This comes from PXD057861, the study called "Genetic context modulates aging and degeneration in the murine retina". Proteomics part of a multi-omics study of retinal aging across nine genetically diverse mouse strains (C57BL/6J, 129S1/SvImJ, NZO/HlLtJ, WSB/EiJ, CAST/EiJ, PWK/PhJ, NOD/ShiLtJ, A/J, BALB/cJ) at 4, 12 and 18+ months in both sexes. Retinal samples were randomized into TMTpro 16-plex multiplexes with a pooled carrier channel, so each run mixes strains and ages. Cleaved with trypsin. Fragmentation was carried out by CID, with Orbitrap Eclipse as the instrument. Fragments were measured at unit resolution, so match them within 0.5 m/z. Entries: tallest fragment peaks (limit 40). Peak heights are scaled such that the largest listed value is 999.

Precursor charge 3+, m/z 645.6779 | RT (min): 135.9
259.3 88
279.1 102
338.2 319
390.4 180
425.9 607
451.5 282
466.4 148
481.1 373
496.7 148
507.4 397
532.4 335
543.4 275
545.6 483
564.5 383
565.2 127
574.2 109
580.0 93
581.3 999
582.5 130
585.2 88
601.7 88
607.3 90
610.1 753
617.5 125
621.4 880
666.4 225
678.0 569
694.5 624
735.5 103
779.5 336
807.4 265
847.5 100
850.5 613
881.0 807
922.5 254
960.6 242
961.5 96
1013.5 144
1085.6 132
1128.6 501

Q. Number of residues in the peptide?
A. 13 residues long.

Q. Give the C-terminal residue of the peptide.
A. Arginine (R)

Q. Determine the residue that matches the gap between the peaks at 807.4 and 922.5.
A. Observed 115.1, residue mass 115.0, matched to aspartate (D).

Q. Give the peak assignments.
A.
338.2	y2
581.3	y4
694.5	y5
807.4	y6
922.5	y7
1085.6	y8
543.4	y8++
666.4	b3
779.5	b4
390.4	b4++
850.5	b5
1013.5	b6
507.4	b6++
1128.6	b7
565.2	b7++
621.4	b8++
678.0	b9++
735.5	b10++
881.0	b12++
582.5	y4 isotope

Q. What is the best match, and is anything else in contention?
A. [TMTpro]-VDFLAYDILDQYR
Posterior probability: 99%
Next best: -